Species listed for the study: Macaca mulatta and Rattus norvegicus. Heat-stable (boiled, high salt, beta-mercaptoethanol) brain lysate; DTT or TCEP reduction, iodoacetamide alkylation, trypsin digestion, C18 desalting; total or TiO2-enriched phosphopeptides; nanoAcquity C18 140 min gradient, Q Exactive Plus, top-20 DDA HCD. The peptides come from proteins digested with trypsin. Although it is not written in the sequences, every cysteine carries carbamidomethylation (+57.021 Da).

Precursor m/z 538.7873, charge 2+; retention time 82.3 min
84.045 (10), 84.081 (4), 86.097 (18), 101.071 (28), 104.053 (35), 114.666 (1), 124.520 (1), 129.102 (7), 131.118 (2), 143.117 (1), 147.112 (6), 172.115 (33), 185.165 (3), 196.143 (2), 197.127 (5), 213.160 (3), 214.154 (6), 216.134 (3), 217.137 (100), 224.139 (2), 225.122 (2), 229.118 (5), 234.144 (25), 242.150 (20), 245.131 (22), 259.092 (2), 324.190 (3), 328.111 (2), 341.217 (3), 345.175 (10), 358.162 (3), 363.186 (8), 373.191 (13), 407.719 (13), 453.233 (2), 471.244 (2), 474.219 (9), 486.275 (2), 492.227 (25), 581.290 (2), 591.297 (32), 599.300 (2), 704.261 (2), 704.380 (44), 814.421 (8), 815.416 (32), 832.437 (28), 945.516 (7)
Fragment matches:
- 147.112: y1
- 234.144: y2
- 363.186: y3
- 492.227: y4
- 591.297: y5
- 704.380: y6
- 832.437: y7
- 945.516: y8
- 245.131: b2
- 373.191: b3
- 486.275: b4
- 129.102: y1-H2O
- 216.134: y2-H2O
- 345.175: y3-H2O
- 474.219: y4-H2O
- 814.421: y7-H2O
- 815.416: y7-NH3
- 407.719: y7-H2O++
- 217.137: a2
- 185.165: internal-LV-CO
- 213.160: internal-LV
- 214.154: internal-LQ-CO
- 229.118: internal-VE
- 242.150: internal-LQ
- 259.092: internal-EE
- 341.217: internal-QLV
- 358.162: internal-VEE
- 471.244: internal-LVEE
- 84.045: imm. E-H2O
- 84.081: imm. K-NH3
- 86.097: imm. L/I
- 101.071: imm. Q
- 104.053: imm. M
Peptide: MLQLVEESK
Match confidence: near certain
Modifications: none; Molecular formula: C46H81N11O16S; Intensity explained: 89%; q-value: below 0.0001; Order not shown by the fragments: none